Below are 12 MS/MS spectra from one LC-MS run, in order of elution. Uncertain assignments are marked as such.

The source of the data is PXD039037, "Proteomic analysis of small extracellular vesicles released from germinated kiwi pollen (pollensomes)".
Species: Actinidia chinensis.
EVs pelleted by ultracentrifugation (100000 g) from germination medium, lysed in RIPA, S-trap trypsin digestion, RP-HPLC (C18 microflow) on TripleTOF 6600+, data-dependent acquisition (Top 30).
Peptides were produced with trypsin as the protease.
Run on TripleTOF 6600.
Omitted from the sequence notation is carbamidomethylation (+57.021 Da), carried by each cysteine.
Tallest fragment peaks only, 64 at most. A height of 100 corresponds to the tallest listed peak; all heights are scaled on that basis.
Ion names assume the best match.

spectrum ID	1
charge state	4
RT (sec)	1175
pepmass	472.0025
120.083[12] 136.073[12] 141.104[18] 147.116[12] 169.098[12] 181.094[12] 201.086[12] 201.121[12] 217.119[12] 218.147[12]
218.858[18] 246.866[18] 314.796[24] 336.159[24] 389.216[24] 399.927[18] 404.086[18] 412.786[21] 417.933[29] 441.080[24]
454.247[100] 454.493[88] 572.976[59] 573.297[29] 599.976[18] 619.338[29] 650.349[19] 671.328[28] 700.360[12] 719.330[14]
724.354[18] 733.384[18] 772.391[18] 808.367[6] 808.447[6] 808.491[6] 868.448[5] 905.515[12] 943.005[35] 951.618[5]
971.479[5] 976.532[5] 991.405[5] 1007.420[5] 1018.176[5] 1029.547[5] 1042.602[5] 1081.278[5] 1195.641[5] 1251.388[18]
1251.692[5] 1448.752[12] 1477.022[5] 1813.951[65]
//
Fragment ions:
| m/z | ion |
|---|---|
| 218.147 | y2 |
| 671.328 | y6 |
| 772.391 | y7 |
| 724.354 | y13^2 |
| 572.976 | y15^3 |
| 1813.951 | y16 |
| 169.098 | b2 |
| 201.121 | y2-NH3 |
| 141.104 | a2 |
Top candidate: APIRPDIVNHTHANMAK, probability 40%; none of these, probability 60%

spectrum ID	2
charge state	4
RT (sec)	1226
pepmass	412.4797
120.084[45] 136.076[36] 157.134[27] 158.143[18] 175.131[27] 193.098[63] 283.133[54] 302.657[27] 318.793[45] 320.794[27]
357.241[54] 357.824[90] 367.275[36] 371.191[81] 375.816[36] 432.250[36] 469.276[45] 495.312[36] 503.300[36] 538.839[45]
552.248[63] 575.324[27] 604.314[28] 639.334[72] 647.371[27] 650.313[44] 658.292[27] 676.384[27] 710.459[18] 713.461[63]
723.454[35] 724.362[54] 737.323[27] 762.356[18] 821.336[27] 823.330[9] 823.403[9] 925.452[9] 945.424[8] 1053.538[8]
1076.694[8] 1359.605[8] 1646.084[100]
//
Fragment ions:
| m/z | ion |
|---|---|
| 713.461 | y6 |
| 357.241 | y6^2 |
| 495.312 | y8^2 |
| 658.292 | b6 |
| 821.336 | b7 |
| 136.076 | Imm-Y |
Top candidate: VVCDPSYLPNKVKK, probability 45%; none of these, probability 55%

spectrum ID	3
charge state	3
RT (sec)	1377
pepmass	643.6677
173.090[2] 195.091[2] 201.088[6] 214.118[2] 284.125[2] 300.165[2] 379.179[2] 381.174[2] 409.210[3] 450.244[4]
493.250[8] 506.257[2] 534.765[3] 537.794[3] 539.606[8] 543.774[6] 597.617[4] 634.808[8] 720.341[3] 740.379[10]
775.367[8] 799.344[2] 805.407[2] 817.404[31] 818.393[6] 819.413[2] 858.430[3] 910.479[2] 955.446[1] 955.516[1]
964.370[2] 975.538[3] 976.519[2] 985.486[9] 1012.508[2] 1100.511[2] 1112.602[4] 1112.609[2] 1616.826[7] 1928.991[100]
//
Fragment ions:
| m/z | ion |
|---|---|
| 720.341 | y7 |
| 817.404 | y8 |
| 409.210 | y8^2 |
| 740.379 | y16^2 |
| 1616.826 | y17 |
| 539.606 | y17^3 |
| 858.430 | y18^2 |
| 214.118 | b2 |
| 450.244 | b4 |
| 975.538 | b11 |
| 1112.602 | b12 |
| 805.407 | b17-NH3^2 |
| 1928.991 | precursor |
Top candidate: VNVHGGAVALGHPLGCSGAR, probability 90%
Chemical formula: C81H133N29O24S; Theoretical neutral mass: 1927.9799 Da; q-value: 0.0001

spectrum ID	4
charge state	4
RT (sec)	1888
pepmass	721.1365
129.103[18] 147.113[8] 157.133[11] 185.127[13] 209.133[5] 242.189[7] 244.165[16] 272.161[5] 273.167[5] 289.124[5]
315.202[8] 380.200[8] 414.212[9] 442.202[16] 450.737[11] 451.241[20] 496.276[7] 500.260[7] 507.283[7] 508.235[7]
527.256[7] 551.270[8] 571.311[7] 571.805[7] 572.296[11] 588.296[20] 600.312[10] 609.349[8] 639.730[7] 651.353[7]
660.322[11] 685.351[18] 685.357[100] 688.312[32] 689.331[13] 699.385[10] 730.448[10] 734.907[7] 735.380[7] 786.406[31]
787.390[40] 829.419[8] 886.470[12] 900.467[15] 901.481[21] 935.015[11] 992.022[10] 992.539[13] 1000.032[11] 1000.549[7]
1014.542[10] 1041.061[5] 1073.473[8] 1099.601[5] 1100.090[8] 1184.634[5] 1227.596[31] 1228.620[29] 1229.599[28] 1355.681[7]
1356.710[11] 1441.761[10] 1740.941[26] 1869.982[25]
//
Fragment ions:
| m/z | ion |
|---|---|
| 147.113 | y1 |
| 244.165 | y2 |
| 315.202 | y3 |
| 588.296 | y6 |
| 685.351 | y7 |
| 786.406 | y8 |
| 1227.596 | y12 |
| 1355.681 | y13 |
| 734.907 | y14^2 |
| 185.127 | b2 |
| 688.312 | b6 |
| 787.390 | b7 |
| 900.467 | b8 |
| 450.737 | b8^2 |
| 507.283 | b9^2 |
| 571.805 | b10^2 |
| 600.312 | b11^2 |
| 699.385 | b19^3 |
| 129.103 | y1-H2O |
| 157.133 | a2 |
| 660.322 | a6 |
| 272.161 | internal-GTL |
Top candidate: ALNDHHVLLEGTLLKPNMVTPGSEAPK, probability 99%
Chemical formula: C127H209N35O39S; Theoretical neutral mass: 2880.5168 Da; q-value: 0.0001

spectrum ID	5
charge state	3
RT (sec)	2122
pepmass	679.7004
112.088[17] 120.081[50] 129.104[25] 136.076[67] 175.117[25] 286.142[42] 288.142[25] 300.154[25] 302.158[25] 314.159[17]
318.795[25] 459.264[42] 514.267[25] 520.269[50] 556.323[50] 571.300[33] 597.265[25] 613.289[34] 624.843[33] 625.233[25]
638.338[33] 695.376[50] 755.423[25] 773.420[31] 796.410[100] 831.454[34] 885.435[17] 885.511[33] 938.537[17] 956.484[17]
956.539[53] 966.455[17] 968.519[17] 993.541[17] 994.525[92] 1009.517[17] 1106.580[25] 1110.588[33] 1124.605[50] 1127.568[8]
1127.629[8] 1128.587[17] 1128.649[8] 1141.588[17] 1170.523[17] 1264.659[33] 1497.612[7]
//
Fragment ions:
| m/z | ion |
|---|---|
| 638.338 | y6 |
| 695.376 | y7 |
| 796.410 | y8 |
| 1124.605 | y12 |
| 286.142 | b3 |
| 755.423 | b8 |
| 1128.587 | b13 |
| 129.104 | y1-H2O |
| 993.541 | y10-NH3 |
| 1106.580 | y12-H2O |
| 1264.659 | y14-H2O |
| 1009.517 | b12-H2O |
| 1110.588 | b13-H2O |
| 300.154 | internal-DAL |
| 136.076 | Imm-Y |
Top candidate: VDALVSGIGTGGTITGAGSYLK, probability 90%
Chemical formula: C89H149N23O31; Theoretical neutral mass: 2036.0790 Da; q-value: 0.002

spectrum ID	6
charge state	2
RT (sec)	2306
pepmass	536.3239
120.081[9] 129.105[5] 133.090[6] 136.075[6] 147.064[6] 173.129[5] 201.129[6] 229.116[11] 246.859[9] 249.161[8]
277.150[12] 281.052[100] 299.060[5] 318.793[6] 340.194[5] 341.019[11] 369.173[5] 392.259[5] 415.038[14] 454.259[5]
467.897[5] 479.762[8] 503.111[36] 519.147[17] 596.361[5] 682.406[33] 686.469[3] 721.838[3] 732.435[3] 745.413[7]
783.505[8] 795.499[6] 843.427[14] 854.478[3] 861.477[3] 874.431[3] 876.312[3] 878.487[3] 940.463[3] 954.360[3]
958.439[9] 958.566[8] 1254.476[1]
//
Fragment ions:
| m/z | ion |
|---|---|
| 682.406 | y6 |
| 795.499 | y7 |
| 958.566 | y8 |
| 277.150 | b2 |
| 454.259 | y4-H2O |
| 249.161 | a2 |
| 136.075 | Imm-Y |
Top candidate: IYIPLPDLK, probability 45%; none of these, probability 55%

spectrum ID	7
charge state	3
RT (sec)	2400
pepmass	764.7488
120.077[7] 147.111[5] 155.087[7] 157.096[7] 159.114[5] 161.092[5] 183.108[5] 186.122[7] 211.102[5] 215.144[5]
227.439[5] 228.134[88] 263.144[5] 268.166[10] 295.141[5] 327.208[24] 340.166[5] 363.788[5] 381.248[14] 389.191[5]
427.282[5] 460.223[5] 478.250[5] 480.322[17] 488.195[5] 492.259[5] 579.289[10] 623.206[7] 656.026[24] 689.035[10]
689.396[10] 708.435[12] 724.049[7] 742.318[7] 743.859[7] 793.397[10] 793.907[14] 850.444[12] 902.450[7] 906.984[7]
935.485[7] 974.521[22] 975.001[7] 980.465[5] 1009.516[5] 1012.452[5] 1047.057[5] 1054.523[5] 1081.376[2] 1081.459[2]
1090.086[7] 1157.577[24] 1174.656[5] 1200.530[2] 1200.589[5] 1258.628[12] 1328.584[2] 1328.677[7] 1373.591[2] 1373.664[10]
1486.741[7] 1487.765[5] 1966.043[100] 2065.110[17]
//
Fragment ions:
| m/z | ion |
|---|---|
| 1157.577 | y10 |
| 579.289 | y10^2 |
| 1258.628 | y11 |
| 1373.664 | y12 |
| 1486.741 | y13 |
| 743.859 | y13^2 |
| 793.397 | y14^2 |
| 1966.043 | y18 |
| 2065.110 | y19 |
| 1090.086 | y20^2 |
| 228.134 | b2 |
| 327.208 | b3 |
| 974.521 | y18-H2O^2 |
| 975.001 | y18-NH3^2 |
| 268.166 | internal-PGL |
| 381.248 | internal-PGLL |
| 480.322 | internal-PGLLV |
Top candidate: LNVPGLLVIDTPGHESFTNLR, probability 90%
Chemical formula: C103H166N28O31; Theoretical neutral mass: 2291.2274 Da; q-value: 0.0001

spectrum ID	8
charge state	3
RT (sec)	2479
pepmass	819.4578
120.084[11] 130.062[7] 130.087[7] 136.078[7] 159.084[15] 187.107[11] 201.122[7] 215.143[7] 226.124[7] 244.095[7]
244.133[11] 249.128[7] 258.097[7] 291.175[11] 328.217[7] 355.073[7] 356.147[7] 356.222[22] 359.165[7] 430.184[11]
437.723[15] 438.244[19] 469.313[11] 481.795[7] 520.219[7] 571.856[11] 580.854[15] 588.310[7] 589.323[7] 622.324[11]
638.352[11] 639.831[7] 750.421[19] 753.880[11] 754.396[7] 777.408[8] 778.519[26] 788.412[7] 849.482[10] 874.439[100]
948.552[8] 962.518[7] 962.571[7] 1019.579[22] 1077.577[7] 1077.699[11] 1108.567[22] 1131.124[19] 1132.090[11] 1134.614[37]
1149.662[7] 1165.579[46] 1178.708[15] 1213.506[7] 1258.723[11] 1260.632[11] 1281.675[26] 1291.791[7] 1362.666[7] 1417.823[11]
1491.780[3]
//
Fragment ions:
| m/z | ion |
|---|---|
| 777.408 | y6 |
| 874.439 | y7 |
| 437.723 | y7^2 |
| 1108.567 | y9 |
| 1165.579 | y10 |
| 639.831 | y11^2 |
| 469.313 | b4 |
| 778.519 | b7 |
| 1178.708 | b11 |
| 1291.791 | b12 |
| 1260.632 | y11-H2O |
| 1362.666 | y12-NH3 |
| 580.854 | b11-H2O^2 |
| 1417.823 | b14-H2O |
Top candidate: KLNLPVLPTTTIGSFPQTMELR, probability 90%
Chemical formula: C111H186N28O32S; Theoretical neutral mass: 2455.3509 Da; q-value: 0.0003

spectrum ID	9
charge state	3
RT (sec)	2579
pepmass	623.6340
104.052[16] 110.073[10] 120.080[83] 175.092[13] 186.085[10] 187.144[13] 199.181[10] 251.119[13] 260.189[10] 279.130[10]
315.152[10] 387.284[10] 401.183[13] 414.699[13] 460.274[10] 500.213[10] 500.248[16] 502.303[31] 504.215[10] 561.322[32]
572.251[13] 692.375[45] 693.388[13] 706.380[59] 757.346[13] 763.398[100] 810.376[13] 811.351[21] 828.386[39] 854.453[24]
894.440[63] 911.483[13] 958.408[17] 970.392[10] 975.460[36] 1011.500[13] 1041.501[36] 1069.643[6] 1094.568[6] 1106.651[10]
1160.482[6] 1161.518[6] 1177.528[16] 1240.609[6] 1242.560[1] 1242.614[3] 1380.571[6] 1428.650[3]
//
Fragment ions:
| m/z | ion |
|---|---|
| 460.274 | y4 |
| 561.322 | y5 |
| 692.375 | y6 |
| 763.398 | y7 |
| 894.440 | y8 |
| 1041.501 | y9 |
| 1240.609 | y11 |
| 186.085 | b2 |
| 401.183 | b4 |
| 500.248 | b5 |
| 757.346 | b7 |
| 828.386 | b8 |
| 975.460 | b9 |
| 1177.528 | b11 |
| 810.376 | b8-H2O |
| 811.351 | b8-NH3 |
| 958.408 | b9-NH3 |
| 1160.482 | b11-NH3 |
| 104.052 | Imm-M |
| 120.080 | Imm-F |
Top candidate: NATNVEQAFMAMTAEIK, probability 99%
Chemical formula: C79H129N21O27S2; Theoretical neutral mass: 1867.8808 Da; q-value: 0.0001

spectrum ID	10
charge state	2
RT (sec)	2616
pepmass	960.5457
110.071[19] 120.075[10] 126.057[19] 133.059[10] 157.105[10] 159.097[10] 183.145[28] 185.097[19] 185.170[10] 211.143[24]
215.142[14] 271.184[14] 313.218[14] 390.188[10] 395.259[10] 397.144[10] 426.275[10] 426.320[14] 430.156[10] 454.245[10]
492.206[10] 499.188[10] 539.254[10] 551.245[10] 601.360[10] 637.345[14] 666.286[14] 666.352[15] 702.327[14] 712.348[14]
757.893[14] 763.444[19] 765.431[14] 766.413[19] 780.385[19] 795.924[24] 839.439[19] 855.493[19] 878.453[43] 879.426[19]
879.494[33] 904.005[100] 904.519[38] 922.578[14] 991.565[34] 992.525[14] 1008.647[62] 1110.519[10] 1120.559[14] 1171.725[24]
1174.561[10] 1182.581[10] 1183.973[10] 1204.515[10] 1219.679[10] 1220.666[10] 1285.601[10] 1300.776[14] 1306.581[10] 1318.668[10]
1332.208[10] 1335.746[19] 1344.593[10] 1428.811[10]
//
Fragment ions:
| m/z | ion |
|---|---|
| 1008.647 | y9 |
| 1171.725 | y10 |
| 1300.776 | y11 |
| 1428.811 | y12 |
| 763.444 | y13^2 |
| 855.493 | y15^2 |
| 904.005 | y16^2 |
| 211.143 | b2 |
Top candidate: LPPSPQEYPILGLNLLR, probability 90%
Chemical formula: C90H146N22O24; Theoretical neutral mass: 1919.0880 Da; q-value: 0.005

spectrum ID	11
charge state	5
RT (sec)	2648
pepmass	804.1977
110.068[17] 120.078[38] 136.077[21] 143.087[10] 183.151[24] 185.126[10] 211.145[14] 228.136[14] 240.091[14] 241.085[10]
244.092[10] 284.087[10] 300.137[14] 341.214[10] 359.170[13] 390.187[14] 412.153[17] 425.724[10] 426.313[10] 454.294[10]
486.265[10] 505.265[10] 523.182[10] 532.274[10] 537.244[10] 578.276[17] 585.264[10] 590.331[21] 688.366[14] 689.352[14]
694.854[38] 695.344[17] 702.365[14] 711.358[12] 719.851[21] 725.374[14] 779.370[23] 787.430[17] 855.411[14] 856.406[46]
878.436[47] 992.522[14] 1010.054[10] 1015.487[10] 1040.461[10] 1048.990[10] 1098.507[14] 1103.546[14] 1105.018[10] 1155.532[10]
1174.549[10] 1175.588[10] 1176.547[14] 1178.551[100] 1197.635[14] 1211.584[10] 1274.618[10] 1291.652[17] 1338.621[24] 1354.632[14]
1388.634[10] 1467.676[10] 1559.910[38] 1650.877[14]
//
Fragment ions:
| m/z | ion |
|---|---|
| 486.265 | y4 |
| 688.366 | y6 |
| 787.430 | y7 |
| 1175.588 | y10 |
| 1338.621 | y11 |
| 1467.676 | y12 |
| 856.406 | y14^2 |
| 1048.990 | y18^2 |
| 1015.487 | y28^3 |
| 228.136 | b3 |
| 341.214 | b4 |
| 454.294 | b5 |
| 719.851 | b14^2 |
| 1650.877 | b16 |
| 1040.461 | y18-NH3^2 |
| 359.170 | internal-NPF |
| 120.078 | Imm-F |
| 136.077 | Imm-Y |
Top candidate: VGALLLCDMAHISGLVAAQEAANPFEYCDIVTTTTHK, probability 90%
Chemical formula: C175H278N46O56S3; Theoretical neutral mass: 4015.9482 Da; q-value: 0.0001

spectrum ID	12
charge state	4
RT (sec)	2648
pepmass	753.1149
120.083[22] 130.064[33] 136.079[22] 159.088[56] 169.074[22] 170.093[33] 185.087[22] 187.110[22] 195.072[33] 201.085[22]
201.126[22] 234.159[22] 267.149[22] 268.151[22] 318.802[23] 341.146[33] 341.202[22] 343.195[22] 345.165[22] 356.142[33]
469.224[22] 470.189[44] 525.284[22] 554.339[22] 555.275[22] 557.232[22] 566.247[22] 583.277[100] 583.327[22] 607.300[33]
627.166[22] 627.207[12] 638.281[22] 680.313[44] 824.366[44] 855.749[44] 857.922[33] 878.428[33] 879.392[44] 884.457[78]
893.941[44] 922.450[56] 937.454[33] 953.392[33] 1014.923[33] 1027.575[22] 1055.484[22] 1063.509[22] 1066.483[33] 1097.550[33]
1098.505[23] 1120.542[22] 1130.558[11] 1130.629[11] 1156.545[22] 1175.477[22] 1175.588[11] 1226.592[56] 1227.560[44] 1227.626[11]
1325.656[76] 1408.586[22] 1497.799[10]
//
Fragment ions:
| m/z | ion |
|---|---|
| 1097.550 | y10 |
| 1226.592 | y11 |
| 1325.656 | y12 |
| 857.922 | y15^2 |
| 341.146 | b3 |
| 470.189 | b4 |
| 583.277 | b5 |
| 937.454 | b8 |
| 1066.483 | b9 |
| 187.110 | y3-NH3^2 |
| 884.457 | y16-H2O^2 |
| 1063.509 | y20-H2O^2 |
| 1156.545 | y21-H2O^2 |
| 566.247 | b5-NH3 |
| 555.275 | a5 |
| 120.083 | Imm-F |
Top candidate: NPEEIPWAETGAEFIVESTGVFTDKDK, probability 90%
Chemical formula: C135H201N31O47; Theoretical neutral mass: 3008.4291 Da; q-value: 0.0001